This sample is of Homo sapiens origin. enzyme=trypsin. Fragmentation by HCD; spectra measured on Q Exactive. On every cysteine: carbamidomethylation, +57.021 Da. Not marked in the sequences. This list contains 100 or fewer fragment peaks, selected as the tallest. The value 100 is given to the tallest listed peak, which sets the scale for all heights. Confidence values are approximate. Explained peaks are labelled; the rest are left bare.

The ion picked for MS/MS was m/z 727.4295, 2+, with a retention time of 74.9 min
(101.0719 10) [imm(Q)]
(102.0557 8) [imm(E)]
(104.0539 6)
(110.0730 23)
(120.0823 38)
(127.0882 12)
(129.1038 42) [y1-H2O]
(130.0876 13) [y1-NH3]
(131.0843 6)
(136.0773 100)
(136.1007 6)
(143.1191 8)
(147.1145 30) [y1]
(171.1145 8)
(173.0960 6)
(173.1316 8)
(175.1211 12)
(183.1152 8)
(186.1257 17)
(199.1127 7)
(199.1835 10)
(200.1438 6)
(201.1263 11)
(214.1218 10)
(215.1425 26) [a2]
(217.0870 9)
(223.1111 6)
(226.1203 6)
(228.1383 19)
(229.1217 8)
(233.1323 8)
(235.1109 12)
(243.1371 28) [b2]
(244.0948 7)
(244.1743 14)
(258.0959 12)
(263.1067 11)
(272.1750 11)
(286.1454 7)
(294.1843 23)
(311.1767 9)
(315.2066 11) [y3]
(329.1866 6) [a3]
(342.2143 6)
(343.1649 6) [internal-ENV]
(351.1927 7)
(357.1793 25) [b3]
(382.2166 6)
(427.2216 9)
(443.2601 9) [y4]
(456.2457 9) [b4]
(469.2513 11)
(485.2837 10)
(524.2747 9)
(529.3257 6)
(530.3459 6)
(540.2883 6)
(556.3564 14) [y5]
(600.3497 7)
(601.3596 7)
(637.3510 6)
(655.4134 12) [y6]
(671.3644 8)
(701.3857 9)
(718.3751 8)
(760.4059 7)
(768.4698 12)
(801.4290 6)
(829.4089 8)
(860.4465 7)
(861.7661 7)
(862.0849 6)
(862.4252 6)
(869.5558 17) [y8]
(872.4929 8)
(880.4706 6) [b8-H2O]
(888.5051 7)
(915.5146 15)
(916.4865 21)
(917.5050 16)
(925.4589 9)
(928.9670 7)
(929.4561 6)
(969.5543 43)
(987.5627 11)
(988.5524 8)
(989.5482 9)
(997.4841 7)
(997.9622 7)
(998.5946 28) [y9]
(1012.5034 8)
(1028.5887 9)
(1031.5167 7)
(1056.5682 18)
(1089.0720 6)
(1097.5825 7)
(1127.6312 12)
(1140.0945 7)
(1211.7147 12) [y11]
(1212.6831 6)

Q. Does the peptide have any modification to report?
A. No modifications to list.

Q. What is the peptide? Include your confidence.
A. IENVETLVLQAPK
Confidence: 0.99

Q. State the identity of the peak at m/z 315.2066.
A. For m/z 315.2066, the assignment is y3: the last 3 residues (APK), charge 1+.

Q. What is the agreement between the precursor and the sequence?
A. Theoretical m/z 727.4167; mass error +17.6 ppm.

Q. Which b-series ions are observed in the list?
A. b2, b3 and b4.